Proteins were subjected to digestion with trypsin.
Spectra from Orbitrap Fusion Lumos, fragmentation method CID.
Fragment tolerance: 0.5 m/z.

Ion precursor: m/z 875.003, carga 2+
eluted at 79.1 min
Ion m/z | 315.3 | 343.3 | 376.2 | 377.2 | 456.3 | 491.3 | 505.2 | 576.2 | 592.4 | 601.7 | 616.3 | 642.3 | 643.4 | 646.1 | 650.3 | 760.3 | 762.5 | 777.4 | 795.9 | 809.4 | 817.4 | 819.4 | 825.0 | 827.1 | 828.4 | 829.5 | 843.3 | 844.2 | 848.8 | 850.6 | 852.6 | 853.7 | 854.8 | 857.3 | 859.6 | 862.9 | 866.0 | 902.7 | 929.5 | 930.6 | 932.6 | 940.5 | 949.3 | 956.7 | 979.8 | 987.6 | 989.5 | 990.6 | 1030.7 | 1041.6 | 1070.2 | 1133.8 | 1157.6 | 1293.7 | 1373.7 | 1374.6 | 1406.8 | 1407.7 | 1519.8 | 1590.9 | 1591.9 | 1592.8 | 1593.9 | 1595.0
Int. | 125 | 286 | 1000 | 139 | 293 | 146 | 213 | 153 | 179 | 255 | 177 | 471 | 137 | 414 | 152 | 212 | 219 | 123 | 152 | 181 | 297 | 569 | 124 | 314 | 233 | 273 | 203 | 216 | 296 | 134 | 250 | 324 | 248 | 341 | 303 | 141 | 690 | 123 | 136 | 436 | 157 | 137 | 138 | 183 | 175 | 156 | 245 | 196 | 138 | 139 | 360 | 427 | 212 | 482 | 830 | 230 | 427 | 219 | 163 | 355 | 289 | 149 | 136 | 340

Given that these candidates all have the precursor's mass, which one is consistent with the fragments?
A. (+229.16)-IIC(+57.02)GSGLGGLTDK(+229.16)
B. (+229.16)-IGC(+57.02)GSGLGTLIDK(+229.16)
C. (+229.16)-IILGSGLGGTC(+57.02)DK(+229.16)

A, peptide (+229.16)-IIC(+57.02)GSGLGGLTDK(+229.16). Matching the b and y ions to the spectrum gives 19 for A, 5 for B and 11 for C.

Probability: 0.99
Assignments: y1 at 376.2; y2 at 491.3; y3 at 592.4; y5 at 762.5; y6 at 819.4; y7 at 932.6; y8 at 989.5; y10 at 1133.8; y11 at 1293.7; y12 at 1406.8; b1 at 343.3; b2 at 456.3; b3 at 616.3; b6 at 817.4; b7 at 930.6; b8 at 987.6; b10 at 1157.6; b12 at 1373.7; a1 at 315.3; prec-H2O^2+ at 866.0; y1 13C at 377.2; y8 13C at 990.6; b12 13C at 1374.6; y12 13C at 1407.7